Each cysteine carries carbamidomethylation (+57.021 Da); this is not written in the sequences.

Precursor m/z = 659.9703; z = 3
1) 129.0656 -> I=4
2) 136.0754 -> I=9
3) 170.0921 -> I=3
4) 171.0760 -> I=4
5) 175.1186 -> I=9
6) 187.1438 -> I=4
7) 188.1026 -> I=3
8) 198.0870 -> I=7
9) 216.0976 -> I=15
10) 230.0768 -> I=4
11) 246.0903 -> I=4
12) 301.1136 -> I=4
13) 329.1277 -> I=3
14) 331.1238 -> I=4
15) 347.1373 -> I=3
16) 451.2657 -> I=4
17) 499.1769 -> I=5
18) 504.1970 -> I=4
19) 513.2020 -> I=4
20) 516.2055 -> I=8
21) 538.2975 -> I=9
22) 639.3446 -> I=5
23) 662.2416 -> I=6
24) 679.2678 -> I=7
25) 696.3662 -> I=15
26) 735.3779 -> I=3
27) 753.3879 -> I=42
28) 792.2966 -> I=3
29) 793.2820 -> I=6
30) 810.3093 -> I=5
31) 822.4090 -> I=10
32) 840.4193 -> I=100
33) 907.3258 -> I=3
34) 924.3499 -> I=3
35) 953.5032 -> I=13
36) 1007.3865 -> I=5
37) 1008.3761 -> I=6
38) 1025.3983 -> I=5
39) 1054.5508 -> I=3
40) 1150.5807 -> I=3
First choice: TNDNAYMNTLSGGTSYLR, probability 99%
Modifications: none; Calculated monoisotopic mass: 1976.8898 Da; Precursor mass error: -0.4 ppm; Intensity explained: 94%; Bonds covered: 14 of 17; Measured neutral mass: 1976.889 Da; Residues the ladder does not order: T1-N2, N4-A5, Y16-L17
Marked peaks:
immonium Y: 136.0754
y(1): 175.1186
a(2): 188.1026
b(2)-H2O: 198.0870
b(2): 216.0976
int(ND): 230.0768
int(MN): 246.0903
int(DNA): 301.1136
int(MNT-H2O): 329.1277
b(3): 331.1238
int(MNT): 347.1373
y(3): 451.2657
b(5)-NH3: 499.1769
b(5): 516.2055
y(4): 538.2975
y(5): 639.3446
b(6)-NH3: 662.2416
b(6): 679.2678
y(6): 696.3662
y(7)-H2O: 735.3779
y(7): 753.3879
b(7)-H2O: 792.2966
b(7)-NH3: 793.2820
b(7): 810.3093
y(8)-H2O: 822.4090
y(8): 840.4193
b(8)-NH3: 907.3258
b(8): 924.3499
y(9): 953.5032
b(9)-H2O: 1007.3865
b(9)-NH3: 1008.3761
b(9): 1025.3983
y(10): 1054.5508
y(11)-H2O: 1150.5807

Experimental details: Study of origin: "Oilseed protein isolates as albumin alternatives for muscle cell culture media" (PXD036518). Conditions of this sample: organism: Brassica napus; material: rapeseed protein isolate; extract: alkaline extraction, acid precipitation, soluble at pH 7.2, ultrafiltration 3 kDa. The peptides result from digestion with trypsin. Fragmentation was carried out by HCD, with Orbitrap Exploris 480 as the instrument.